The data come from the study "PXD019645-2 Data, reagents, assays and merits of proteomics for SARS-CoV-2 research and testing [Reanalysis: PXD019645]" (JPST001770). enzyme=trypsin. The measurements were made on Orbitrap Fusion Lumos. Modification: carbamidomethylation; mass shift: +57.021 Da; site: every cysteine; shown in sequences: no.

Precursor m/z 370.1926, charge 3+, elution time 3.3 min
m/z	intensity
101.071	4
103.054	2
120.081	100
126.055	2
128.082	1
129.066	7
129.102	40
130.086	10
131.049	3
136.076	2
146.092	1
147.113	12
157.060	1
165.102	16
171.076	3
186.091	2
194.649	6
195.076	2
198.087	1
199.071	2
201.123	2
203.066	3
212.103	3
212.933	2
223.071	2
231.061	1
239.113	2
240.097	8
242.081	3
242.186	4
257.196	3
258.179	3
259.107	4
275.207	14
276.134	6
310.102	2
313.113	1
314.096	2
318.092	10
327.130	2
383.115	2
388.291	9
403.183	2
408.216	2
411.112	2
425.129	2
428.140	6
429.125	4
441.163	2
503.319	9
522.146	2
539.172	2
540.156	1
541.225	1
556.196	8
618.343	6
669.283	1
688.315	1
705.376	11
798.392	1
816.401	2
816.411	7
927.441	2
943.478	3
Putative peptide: FQQSDDLKK (prob. 0.99)
Modifications: none
Molecular formula: C48H77N13O17
Theoretical neutral mass: 1107.5560 Da
Mass error: -0.1 ppm
Intensity explained: 70%
Order not shown by the fragments: F1-Q2
Assignments: y1 at 147.113, y2 at 275.207, y3 at 388.291, y3²⁺ at 194.649, y4 at 503.319, y5 at 618.343, y6 at 705.376, b2 at 276.134, y1-H2O at 129.102, y1-NH3 at 130.086, y2-H2O at 257.196, y2-NH3 at 258.179, y7-NH3 at 816.411, y7-H2O²⁺ at 408.216, y8-H2O at 943.478, b2-NH3 at 259.107, int. SD at 203.066, int. DD at 231.061, int. LK at 242.186, int. SDD at 318.092, imm Q at 101.071, imm F at 120.081